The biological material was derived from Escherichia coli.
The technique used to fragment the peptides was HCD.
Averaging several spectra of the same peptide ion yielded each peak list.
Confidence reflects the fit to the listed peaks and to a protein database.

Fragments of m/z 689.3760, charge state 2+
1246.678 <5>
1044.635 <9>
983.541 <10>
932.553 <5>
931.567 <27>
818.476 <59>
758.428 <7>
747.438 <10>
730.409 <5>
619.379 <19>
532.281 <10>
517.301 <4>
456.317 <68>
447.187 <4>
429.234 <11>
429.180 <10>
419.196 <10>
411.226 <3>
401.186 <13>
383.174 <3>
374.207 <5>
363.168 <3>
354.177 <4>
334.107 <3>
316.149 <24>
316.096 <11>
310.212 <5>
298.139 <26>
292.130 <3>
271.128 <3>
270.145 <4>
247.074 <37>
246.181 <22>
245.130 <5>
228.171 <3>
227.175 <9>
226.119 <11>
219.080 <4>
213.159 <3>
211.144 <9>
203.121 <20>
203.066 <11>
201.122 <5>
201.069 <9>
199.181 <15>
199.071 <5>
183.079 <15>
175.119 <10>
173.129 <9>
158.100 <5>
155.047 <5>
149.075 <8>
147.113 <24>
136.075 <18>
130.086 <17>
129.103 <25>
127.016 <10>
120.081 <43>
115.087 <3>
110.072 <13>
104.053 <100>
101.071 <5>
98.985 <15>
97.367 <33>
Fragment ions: 147.11 [y_1] | 246.18 [y_2] | 456.32 [y_4] | 619.38 [y_5] | 747.44 [y_6] | 818.48 [y_7] | 931.57 [y_8] | 1044.64 [y_9] | 247.07 [b_2] | 334.11 [b_3] | 447.19 [b_4] | 129.10 [y_1-H2O] | 130.09 [y_1-NH3] | 228.17 [y_2-H2O] | 730.41 [y_6-NH3] | 316.10 [b_3-H2O] | 429.18 [b_4-H2O] | 219.08 [a_2] | 419.20 [a_4] | 173.13 [int. SL-CO] | 199.18 [int. LI-CO] | 201.12 [int. SL] | 203.07 [int. N(+0.98)S] | 211.14 [int. PL] | 213.16 [int. LV] | 227.18 [int. LI] | 292.13 [int. QY] | 298.14 [int. N(+0.98)SL-H2O] | 310.21 [int. PLV] | 316.15 [int. N(+0.98)SL] | 363.17 [int. AQY] | 374.21 [int. YPL] | 429.23 [int. N(+0.98)SLI] | 101.07 [imm Q] | 104.05 [imm M] | 136.08 [imm Y]
Possible peptides:
* MN(+0.98)SLIAQYPLVK | high
Taxon: Escherichia coli
Order taken from the database: M1-N2, P9-L10